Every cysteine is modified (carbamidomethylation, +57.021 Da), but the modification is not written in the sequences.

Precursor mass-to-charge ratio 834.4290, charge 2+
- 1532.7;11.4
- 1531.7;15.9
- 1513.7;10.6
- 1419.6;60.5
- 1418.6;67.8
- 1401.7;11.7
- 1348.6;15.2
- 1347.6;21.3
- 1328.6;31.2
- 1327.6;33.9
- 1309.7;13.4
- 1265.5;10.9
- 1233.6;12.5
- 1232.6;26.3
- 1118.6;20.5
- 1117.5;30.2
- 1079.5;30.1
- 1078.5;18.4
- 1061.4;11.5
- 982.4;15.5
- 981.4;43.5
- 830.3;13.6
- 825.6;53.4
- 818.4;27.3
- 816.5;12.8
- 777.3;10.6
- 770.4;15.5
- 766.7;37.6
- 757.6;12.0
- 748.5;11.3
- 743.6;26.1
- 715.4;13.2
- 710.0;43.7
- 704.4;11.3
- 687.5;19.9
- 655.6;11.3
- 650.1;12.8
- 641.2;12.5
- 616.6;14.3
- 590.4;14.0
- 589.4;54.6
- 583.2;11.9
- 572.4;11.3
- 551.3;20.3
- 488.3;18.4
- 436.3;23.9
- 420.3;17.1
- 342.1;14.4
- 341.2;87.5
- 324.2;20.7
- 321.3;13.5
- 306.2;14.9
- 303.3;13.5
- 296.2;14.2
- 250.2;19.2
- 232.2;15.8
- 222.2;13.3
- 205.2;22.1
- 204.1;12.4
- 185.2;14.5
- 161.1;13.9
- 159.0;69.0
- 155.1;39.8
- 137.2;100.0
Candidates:
* K[Label:13C(6)15N(2)]IADDK[Label:13C(6)15N(2)]YNDTFWK[Label:13C(6)15N(2)] (prob. 99%)
Elemental formula: C58[13C]18H110N12[15N]6O23
Theoretical neutral mass: 1666.8417 Da
Precursor mass error: +1.0 ppm
Intensity explained: 77%
Backbone bonds with an ion: 12 of 12
Protein: Endoplasmin (HSP90B1, P14625)
Position in protein: 474-486
Species: Homo sapiens
Neutral mass: 1666.843 Da
Stretches of unproven order: none
Explained peaks: y1 at 155.1 | y2 at 341.2 | y3 at 488.3 | y4 at 589.4 | y5 at 704.4 | y6 at 818.4 | y7 at 981.4 | y8 at 1117.5 | y9 at 1232.6 | y10 at 1347.6 | y11 at 1418.6 | y11++ at 710.0 | y12 at 1531.7 | y12++ at 766.7 | b2 at 250.2 | b3 at 321.3 | b4 at 436.3 | b5 at 551.3 | b6 at 687.5 | b9 at 1079.5 | b11 at 1327.6 | b12 at 1513.7 | y1-H2O at 137.2 | y2-NH3 at 324.2 | b2-H2O at 232.2 | b3-H2O at 303.3 | b11-H2O at 1309.7 | a2 at 222.2 | b12++ or y12-H2O++ at 757.6 | precursor-H2O++ at 825.6 | W immonium at 159.0 | y4 isotope at 590.4 | y7 isotope at 982.4 | y8 isotope at 1118.6 | y9 isotope at 1233.6 | b11 isotope at 1328.6 | y10 isotope at 1348.6 | y11 isotope at 1419.6 | y12 isotope at 1532.7

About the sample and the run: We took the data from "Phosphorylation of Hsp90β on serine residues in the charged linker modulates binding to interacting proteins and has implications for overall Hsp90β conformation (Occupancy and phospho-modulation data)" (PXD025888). Organism(s): Homo sapiens. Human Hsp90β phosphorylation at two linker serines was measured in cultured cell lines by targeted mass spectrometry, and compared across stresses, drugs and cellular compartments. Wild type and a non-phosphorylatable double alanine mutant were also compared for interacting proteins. Instrument for these spectra: Orbitrap Fusion. The fragment scans are low resolution (about ±0.5 m/z).